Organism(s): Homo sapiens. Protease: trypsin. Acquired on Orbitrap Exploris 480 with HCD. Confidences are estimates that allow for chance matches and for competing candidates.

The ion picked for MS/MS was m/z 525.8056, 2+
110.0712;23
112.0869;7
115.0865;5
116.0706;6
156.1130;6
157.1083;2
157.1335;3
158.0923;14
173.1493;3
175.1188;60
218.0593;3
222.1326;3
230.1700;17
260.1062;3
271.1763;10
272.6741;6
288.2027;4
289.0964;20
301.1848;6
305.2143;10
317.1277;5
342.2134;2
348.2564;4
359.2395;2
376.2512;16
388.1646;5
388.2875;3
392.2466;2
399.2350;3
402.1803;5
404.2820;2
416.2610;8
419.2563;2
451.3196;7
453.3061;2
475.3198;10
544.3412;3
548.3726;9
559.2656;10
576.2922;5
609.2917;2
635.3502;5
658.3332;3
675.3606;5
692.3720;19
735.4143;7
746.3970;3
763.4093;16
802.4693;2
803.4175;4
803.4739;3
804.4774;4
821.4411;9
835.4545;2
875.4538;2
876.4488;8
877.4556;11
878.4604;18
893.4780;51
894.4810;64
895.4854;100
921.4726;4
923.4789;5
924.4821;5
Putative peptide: (tmtpro)-AVC(cam)GALR [0.99]
Chemical formula: C38[13C]7H80N12[15N]2O12S; Calculated monoisotopic mass: 1049.5976 Da; Precursor error: -0.9 ppm; Matched intensity: 38%; Backbone bonds with an ion: 6 of 6; Protein match: Plakophilin-2 (PKP2, Q99959); Residues: 414-420; Taxon: Homo sapiens; Precursor neutral mass: 1049.597 Da; Order not fixed by the main ion series: none
Fragment matches: imm(R-NH3) 112.0869; y1-H2O 157.1083; y1-NH3 158.0923; y1 175.1188; y2-NH3 271.1763; y2 288.2027; internal-C(cam)GA 289.0964; tag ion 305.2143; internal-VC(cam)G 317.1277; y3-NH3 342.2134; a1 348.2564; y3 359.2395; b1 376.2512; internal-VC(cam)GA 388.1646; y4-NH3 399.2350; internal-C(cam)GAL 402.1803; y4 416.2610; b2 475.3198; y5-NH3 559.2656; y5 576.2922; b3 635.3502; y6-NH3 658.3332; y6 675.3606; b4 692.3720; a5 735.4143; b5 763.4093